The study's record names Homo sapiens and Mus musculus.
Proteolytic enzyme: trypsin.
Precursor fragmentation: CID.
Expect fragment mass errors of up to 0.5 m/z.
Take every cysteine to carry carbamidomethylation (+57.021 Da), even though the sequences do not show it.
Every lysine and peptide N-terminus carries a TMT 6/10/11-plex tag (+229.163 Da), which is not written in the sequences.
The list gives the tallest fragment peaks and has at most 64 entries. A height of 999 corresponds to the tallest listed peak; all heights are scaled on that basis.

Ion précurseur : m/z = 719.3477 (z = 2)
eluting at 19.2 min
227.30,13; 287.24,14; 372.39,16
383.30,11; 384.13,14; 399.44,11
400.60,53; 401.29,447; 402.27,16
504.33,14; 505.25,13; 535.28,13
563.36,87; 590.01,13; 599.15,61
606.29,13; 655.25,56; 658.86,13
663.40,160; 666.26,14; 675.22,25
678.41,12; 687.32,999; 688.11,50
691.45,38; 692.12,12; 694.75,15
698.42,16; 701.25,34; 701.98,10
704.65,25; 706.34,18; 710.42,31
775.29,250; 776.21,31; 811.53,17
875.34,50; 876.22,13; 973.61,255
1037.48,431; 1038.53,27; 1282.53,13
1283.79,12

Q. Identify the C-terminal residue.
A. Arginine, symbol R.

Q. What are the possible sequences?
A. {"GLYPDM[Oxidation]DPER": "99%"}

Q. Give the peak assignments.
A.
- y3, 401.29
- y5, 663.40
- y7, 875.34
- b3, 563.36
- b5, 775.29
- b7, 1037.48
- prec-H2O++, 710.42
- y3 iso1, 402.27
- b5 iso1, 776.21
- y7 iso1, 876.22

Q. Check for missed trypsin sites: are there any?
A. The peptide contains none.